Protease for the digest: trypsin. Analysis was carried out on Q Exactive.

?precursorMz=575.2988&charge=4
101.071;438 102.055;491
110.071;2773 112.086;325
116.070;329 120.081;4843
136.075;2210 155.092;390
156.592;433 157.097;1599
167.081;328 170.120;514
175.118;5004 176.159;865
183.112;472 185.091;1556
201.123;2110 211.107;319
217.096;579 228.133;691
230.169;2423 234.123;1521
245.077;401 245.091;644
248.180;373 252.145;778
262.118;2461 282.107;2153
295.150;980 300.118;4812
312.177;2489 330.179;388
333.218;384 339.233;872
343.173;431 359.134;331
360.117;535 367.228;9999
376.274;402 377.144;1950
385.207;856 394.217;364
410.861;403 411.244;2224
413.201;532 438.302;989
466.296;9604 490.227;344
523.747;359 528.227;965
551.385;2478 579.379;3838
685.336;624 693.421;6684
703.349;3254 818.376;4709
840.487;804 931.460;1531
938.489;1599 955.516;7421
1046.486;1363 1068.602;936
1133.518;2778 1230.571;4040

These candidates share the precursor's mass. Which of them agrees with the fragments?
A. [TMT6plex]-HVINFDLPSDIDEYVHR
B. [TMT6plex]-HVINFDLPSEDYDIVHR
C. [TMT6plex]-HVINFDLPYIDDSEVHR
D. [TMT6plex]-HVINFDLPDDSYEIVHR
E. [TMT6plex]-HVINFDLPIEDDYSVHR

[TMT6plex]-HVINFDLPSDIDEYVHR, labeled A. Totals of matched b and y ions: 19 for A, 16 for B, 14 for C, 14 for D and 14 for E.

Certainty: 99%
Marked peaks: immonium E at 102.055 | immonium H at 110.071 | immonium R-17 at 112.086 | immonium F at 120.081 | immonium Y at 136.075 | y2(2+) at 156.592 | internal PS-28 at 157.097 | internal PS-18 at 167.081 | y1 at 175.118 | internal PS at 185.091 | internal IN at 228.133 | cleaved tag at 230.169 | internal NF-28 at 234.123 | internal DE at 245.077 | internal NF at 262.118 | internal PSD-18 at 282.107 | y2-17 at 295.150 | internal PSD at 300.118 | y2 at 312.177 | a1 at 339.233 | y5-18(2+) at 343.173 | b1 at 367.228 | internal NFD at 377.144 | y3-17 at 394.217 | y10(3+) at 410.861 | y3 at 411.244 | internal DLPS at 413.201 | a2 at 438.302 | b2 at 466.296 | internal INFD at 490.227 | y8(2+) at 523.747 | internal PSDID at 528.227 | a3 at 551.385 | b3 at 579.379 | y5-18 at 685.336 | b4 at 693.421 | y5 at 703.349 | y6 at 818.376 | b5 at 840.487 | y7 at 931.460 | b6-17 at 938.489 | b6 at 955.516 | y8 at 1046.486 | b7 at 1068.602 | y9 at 1133.518 | y10 at 1230.571